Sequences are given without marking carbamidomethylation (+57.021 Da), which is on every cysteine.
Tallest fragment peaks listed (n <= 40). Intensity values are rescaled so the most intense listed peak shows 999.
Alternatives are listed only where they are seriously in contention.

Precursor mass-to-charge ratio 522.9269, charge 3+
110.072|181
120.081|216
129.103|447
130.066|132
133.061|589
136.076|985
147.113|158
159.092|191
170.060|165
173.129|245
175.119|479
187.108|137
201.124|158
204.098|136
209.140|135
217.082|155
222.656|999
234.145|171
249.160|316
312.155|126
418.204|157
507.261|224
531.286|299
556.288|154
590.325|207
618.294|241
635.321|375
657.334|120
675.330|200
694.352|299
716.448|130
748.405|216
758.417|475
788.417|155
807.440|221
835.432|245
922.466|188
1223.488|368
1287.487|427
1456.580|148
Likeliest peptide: ETVTDVSSIQCLSK (confident, 99%)
Theoretical neutral mass: 1565.7607 Da; Protein's organism: Trypanosoma brucei
Annotation:
  129.103 y1-H2O
  635.321 y5
  835.432 y7
  618.294 y5-NH3
  507.261 y4
  748.405 y6
  922.466 y8
  234.145 y2
  147.113 y1
  312.155 b3-H2O

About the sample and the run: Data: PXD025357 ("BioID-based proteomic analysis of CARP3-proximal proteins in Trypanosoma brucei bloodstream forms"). Source species: Trypanosoma brucei. Experimental condition: material: cells; time: bloodstream form. Digestion protease: trypsin. Spectra were acquired on Q Exactive. Processing: isotope clusters collapsed and converted to charge 1; other peaks left as measured.